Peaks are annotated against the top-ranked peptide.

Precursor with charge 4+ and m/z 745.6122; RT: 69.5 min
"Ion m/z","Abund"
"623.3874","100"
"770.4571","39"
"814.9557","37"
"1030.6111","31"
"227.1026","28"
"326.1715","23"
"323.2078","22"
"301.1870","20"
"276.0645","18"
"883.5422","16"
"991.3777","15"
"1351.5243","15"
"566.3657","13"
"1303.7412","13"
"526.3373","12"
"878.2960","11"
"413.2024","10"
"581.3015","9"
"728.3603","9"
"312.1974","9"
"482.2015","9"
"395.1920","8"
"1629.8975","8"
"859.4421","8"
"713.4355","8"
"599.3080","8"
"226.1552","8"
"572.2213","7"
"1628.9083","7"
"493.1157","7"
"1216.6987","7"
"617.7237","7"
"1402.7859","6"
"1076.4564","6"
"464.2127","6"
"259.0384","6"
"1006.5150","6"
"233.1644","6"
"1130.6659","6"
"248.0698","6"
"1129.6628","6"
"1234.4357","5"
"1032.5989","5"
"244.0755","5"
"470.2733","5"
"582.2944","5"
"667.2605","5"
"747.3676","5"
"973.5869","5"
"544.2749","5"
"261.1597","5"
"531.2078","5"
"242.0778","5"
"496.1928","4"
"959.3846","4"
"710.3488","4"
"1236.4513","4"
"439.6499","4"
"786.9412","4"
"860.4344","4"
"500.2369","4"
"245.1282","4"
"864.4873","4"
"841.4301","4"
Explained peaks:
301.1870: y2
526.3373: y4
623.3874: y5
312.1974: y5^2+
770.4571: y6
883.5422: y7
1030.6111: y8
1216.6987: y10
1303.7412: y11
1628.9083: y14
814.9557: y14^2+
864.4873: y15^2+
276.0645: b2
493.1157: b4
878.2960: b7
439.6499: b7^2+
991.3777: b8
496.1928: b8^2+
1351.5243: b11
1234.4357: b10-H2O
617.7237: b10-H2O^2+
667.2605: b11-H2O^2+
248.0698: a2
226.1552: int KP
227.1026: int PE
233.1644: int FI-CO
245.1282: int FP
261.1597: int FI
323.2078: int PPK
326.1715: int VPE
413.2024: int PEVS
470.2733: int FPPK
500.2369: int PEVSS
531.2078: int PC[+57.0215]IC[+57.0215]
Peptide candidates:
* DC[+57.0215]GC[+57.0215]KPC[+57.0215]IC[+57.0215]TVPEVSSVFIFPPKPK[+57.0215] (0.40)
* DC[+57.0215]GC[+57.0215]KPC[+57.0215]IC[+57.0215]TVPEVSSVFIFPPK[+57.0215]PK (0.30)
* something unlisted (0.30)
Neutral mass: 2978.420 Da

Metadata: Sample source (organism): Mus musculus. Digested with trypsin. Instrument and fragmentation method: Q Exactive HF, HCD.